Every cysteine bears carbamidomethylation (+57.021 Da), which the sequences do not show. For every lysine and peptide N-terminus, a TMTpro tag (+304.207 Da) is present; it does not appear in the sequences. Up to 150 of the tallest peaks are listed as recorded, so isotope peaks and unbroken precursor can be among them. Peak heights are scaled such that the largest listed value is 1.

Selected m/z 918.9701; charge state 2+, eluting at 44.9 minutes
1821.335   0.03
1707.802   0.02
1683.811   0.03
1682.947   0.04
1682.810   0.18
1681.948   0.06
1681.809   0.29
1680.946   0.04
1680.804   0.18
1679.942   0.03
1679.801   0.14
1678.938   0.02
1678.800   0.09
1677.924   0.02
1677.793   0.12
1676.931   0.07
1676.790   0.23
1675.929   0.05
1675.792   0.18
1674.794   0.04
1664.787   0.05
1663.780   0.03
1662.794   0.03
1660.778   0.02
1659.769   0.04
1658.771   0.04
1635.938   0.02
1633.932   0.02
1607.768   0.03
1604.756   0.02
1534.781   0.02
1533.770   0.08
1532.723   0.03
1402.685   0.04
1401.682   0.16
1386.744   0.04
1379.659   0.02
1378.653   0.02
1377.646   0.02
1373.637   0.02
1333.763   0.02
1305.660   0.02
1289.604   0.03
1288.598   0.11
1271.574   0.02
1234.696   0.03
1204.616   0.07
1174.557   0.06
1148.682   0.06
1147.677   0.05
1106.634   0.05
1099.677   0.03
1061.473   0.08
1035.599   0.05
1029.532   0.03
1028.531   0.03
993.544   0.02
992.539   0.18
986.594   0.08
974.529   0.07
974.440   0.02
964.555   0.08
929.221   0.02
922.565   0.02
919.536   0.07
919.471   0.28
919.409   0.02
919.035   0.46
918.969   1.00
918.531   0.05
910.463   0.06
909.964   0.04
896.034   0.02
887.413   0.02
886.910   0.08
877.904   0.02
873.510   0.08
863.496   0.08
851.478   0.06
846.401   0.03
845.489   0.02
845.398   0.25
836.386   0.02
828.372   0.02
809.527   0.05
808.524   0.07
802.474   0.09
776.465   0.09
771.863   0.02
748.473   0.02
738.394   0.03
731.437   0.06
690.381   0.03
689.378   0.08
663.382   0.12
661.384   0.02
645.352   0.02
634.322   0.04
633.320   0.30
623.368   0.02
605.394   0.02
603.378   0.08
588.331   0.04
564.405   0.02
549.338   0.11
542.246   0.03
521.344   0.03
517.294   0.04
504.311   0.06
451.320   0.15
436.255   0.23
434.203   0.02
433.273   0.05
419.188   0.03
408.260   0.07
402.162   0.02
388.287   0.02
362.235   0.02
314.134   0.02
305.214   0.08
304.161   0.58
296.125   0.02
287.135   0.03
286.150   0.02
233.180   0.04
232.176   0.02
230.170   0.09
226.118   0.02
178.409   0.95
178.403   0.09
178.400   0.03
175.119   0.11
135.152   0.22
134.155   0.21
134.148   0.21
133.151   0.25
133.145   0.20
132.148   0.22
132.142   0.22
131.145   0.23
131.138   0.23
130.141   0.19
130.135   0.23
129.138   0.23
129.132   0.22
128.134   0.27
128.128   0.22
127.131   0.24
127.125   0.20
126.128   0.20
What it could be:
#1 MINLSEPDTIDER (near certain)
Modifications: only the fixed ones; Matched intensity: 59%; Bonds covered: 11 of 12; Organism: Homo sapiens; Observed mass: 1835.926 Da
Peak assignments: 126.128 is tag reporter; 127.125 is tag reporter; 127.131 is tag reporter; 128.128 is tag reporter; 128.134 is tag reporter; 129.132 is tag reporter; 129.138 is tag reporter; 130.135 is tag reporter; 130.141 is tag reporter; 131.138 is tag reporter; 131.145 is tag reporter; 132.142 is tag reporter; 132.148 is tag reporter; 133.145 is tag reporter; 133.151 is tag reporter; 134.148 is tag reporter; 134.155 is tag reporter; 135.152 is tag reporter; 175.119 is y1; 286.150 is y2-H2O; 287.135 is y2-NH3; 296.125 is int. SEP-H2O; 304.161 is y2; 305.214 is cleaved tag; 314.134 is int. SEP; 402.162 is y3-NH3; 408.260 is a1; 419.188 is y3; 436.255 is b1; 521.344 is a2; 542.246 is int. PDTID; 549.338 is b2; 633.320 is y5; 634.322 is y5 M+1; 663.382 is b3; 748.473 is a4; 776.465 is b4; 828.372 is y7-NH3; 845.398 is y7; 845.489 is b5-H2O; 846.401 is y7 M+1; 863.496 is b5; 909.964 is precursor-H2O++; 910.463 is precursor-NH3++; 918.969 is precursor++; 919.471 is precursor++ M+1; 974.440 is y8; 974.529 is b6-H2O; 992.539 is b6; 993.544 is b6 M+1; 1061.473 is y9; 1174.557 is y10; 1204.616 is b8; 1271.574 is y11-NH3; 1288.598 is y11; 1289.604 is y11 M+1; 1305.660 is b9; 1401.682 is y12; 1402.685 is y12 M+1; 1533.770 is b11; 1534.781 is b11 M+1

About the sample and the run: Taxon: Homo sapiens. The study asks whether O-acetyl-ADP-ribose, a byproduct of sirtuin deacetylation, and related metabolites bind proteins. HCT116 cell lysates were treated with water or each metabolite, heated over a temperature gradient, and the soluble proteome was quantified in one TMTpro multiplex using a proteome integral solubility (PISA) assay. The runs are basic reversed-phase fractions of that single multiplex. The protease used was trypsin. The peptide ions were fragmented by HCD; the mass spectrometer was Orbitrap Fusion Lumos.